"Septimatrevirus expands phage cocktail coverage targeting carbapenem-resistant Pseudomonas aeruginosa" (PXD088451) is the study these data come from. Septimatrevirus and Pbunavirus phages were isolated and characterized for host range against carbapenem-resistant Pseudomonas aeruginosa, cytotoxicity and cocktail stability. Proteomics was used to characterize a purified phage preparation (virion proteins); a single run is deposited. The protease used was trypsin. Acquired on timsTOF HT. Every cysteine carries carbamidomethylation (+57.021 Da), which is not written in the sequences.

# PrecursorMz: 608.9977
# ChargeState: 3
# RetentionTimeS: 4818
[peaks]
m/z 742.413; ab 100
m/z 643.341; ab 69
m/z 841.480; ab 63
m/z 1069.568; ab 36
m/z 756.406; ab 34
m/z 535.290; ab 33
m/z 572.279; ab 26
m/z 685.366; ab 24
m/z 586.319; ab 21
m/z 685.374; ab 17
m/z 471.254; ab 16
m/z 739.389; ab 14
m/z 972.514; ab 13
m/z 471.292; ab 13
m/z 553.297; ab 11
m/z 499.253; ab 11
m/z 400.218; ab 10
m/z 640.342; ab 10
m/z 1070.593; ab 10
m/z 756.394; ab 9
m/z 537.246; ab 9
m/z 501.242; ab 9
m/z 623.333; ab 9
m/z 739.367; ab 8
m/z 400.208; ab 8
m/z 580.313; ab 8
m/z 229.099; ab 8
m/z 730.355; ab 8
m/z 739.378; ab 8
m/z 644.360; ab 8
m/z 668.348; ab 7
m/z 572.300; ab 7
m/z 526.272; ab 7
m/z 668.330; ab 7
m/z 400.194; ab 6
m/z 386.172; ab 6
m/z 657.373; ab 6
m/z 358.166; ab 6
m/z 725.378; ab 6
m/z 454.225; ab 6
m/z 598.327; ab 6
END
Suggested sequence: WVNTAIAPMVVGDNLPK 99%
Chemical formula: C83H133N21O23S
Monoisotopic mass: 1823.9604 Da
Matched intensity: 71%
Backbone bonds with an ion: 11 of 16
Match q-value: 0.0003
Source protein: Uncharacterized protein (A0A6M4B9K2)
Stretches of unproven order: W1-N3, N14-K17
Assigned peaks:
229.10 internal-PM
400.19 b3
400.22 internal-NTAI
471.29 y4
501.24 b4
535.29 y10^2
572.28 b5
586.32 y5
643.34 y6
657.37 a6
668.35 b6-17
685.37 b6
725.38 y7-17
739.38 b7-17
742.41 y7
756.41 b7
841.48 y8
972.51 y9
1069.57 y10